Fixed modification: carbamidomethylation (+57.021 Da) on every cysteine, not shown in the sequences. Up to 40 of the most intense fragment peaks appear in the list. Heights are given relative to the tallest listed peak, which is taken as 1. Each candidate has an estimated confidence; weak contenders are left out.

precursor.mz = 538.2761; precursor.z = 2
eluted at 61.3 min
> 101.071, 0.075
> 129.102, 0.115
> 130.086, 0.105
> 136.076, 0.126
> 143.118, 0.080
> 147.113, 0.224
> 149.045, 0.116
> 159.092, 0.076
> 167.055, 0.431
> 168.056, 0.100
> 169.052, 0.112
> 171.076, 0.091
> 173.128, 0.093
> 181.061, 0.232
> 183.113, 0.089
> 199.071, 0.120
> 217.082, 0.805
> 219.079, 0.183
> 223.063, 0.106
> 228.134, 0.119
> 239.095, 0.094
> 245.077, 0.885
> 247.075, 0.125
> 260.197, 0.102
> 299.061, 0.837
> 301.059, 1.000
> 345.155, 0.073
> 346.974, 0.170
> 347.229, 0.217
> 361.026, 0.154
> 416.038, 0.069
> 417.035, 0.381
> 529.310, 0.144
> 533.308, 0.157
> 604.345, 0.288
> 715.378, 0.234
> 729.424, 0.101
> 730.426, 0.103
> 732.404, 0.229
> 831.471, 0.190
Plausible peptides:
- DEVQAWSIK, probability 99%
Molecular formula: C48H74N12O16 | Intensity explained: 42% | Source protein: Dynein gamma chain, flagellar outer arm (ODA2, Q39575) | Species: Chlamydomonas reinhardtii | Neutral mass: 1074.538 Da
Ion assignments: {"immonium Q": 101.07, "y(1)-H2O": 129.10, "y(1)-NH3": 130.09, "y(1)": 147.11, "immonium W": 159.09, "a(2)": 217.08, "b(2)": 245.08, "y(2)": 260.20, "internal AWS": 345.16, "y(3)": 347.23, "y(4)": 533.31, "y(5)": 604.35, "y(6)-NH3": 715.38, "y(6)": 732.40, "y(7)": 831.47}

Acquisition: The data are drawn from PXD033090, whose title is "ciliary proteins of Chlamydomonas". Source species: Chlamydomonas reinhardtii. Conditions of this sample: strain: 21gr (CC-1690, mt+); genotype: wild type; material: cilia. Peptides were produced with trypsin as the protease. The measurements used Q Exactive HF as the mass spectrometer and HCD for fragmentation.